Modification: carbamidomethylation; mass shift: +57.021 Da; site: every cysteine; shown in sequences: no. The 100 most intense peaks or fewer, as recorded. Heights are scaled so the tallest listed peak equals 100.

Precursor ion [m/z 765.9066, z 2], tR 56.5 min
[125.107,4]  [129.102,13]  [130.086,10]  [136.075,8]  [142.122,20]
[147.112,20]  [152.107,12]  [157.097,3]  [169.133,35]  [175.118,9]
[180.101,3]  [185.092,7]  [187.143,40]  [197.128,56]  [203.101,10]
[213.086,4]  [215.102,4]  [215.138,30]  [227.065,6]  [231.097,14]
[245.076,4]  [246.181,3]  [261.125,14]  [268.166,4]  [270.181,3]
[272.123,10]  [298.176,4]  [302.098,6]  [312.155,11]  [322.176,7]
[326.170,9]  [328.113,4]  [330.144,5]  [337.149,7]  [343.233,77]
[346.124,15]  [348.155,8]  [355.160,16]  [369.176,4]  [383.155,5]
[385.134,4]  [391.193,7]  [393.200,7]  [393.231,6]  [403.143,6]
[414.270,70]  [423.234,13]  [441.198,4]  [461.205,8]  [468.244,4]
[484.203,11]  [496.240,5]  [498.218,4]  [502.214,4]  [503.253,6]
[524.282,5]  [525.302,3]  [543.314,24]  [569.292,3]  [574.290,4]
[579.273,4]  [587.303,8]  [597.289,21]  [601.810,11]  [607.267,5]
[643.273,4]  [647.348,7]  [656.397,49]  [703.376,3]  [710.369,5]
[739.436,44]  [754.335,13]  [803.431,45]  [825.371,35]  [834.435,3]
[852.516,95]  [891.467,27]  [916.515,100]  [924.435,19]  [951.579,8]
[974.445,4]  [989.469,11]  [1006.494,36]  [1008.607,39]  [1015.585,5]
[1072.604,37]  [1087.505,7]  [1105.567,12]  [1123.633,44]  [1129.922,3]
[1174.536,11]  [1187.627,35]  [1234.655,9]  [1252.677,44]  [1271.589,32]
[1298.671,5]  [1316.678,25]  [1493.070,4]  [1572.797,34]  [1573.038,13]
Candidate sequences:
#1 LTEDGVLM(+15.99)LEAPVK (near certain)
Modified residues: oxidation on M8
Molecular formula: C67H115N15O23S
Mass error: -1.6 ppm
Share of listed intensity explained: 66%
Cleavages seen: 12 of 13
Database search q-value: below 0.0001
Protein match: Major egg antigen (A0A5K4F2D7)
Protein's organism: Schistosoma mansoni
Neutral mass: 1529.799 Da
Peaks accounted for:
* 147.112 = y1 +K
* 246.181 = y2 +V
* 343.233 = y3 +P
* 414.270 = y4 +A
* 543.314 = y5 +E
* 656.397 = y6 +L
* 803.431 = y7 +M(+15.99)
* 916.515 = y8 +L
* 1015.585 = y9 +V
* 1072.604 = y10 +G
* 1187.627 = y11 +D
* 1316.678 = y12 +E
* 215.138 = b2 +LT
* 129.102 = y1-H2O
* 130.086 = y1-NH3
* 525.302 = y5-H2O
* 739.436 = y7-CH4SO
* 852.516 = y8-CH4SO
* 951.579 = y9-CH4SO
* 1008.607 = y10-CH4SO
* 1123.633 = y11-CH4SO
* 1252.677 = y12-CH4SO
* 1298.671 = y12-H2O
* 197.128 = b2-H2O
* 326.170 = b3-H2O
* 441.198 = b4-H2O
* 498.218 = b5-H2O
* 597.289 = b6-H2O
* 710.369 = b7-H2O
* 187.143 = a2
* 157.097 = internal GV
* 203.101 = internal TE-CO
* 213.086 = internal TE-H2O
* 227.065 = internal ED-H2O
* 231.097 = internal TE
* 245.076 = internal ED
* 261.125 = internal LM(+15.99)
* 268.166 = internal APV
* 270.181 = internal GVL
* 272.123 = internal DGV
* 302.098 = internal EDG
* 328.113 = internal TED-H2O
* 346.124 = internal TED
* 403.143 = internal TEDG
* 461.205 = internal M(+15.99)LEA
* 503.253 = internal LM(+15.99)LE

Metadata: The material is from Schistosoma mansoni. Protease for the digest: trypsin. The instrument in this experiment was Q Exactive HF.